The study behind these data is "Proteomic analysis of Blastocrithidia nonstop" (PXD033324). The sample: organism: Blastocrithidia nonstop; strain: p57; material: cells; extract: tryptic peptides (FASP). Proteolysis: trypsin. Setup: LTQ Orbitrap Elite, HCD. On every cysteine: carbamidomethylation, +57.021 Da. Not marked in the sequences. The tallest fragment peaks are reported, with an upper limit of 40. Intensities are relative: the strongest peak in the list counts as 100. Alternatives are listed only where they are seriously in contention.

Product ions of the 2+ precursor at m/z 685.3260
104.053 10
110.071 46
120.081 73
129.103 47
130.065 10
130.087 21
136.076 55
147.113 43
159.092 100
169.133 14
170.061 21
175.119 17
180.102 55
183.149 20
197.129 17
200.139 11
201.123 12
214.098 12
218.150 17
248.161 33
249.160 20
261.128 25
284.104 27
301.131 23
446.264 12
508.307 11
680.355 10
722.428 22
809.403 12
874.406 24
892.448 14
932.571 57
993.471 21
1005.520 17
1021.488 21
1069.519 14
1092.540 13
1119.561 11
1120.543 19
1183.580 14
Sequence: WNLM[Oxidation]EAYDLAK
Probability: 99%
Modified residues: oxidation on M4; Formula: C62H92N14O19S; Monoisotopic mass: 1368.6384 Da; Error: -0.7 ppm; Matched intensity: 45%; Bonds covered: 7 of 10; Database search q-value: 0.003; Order not fixed by the main ion series: L3-M4, A6-Y7, D8-L9
Fragment annotation: {"104.053": "immonium M", "129.103": "y1-H2O", "130.087": "y1-NH3", "136.076": "immonium Y", "147.113": "y1", "159.092": "immonium W", "200.139": "y2-H2O", "201.123": "y2-NH3", "218.150": "y2", "284.104": "b2-NH3", "301.131": "b2", "446.264": "y4", "680.355": "y6", "809.403": "y7", "892.448": "y8-CH4SO", "1005.520": "y9-CH4SO", "1069.519": "y9", "1183.580": "y10"}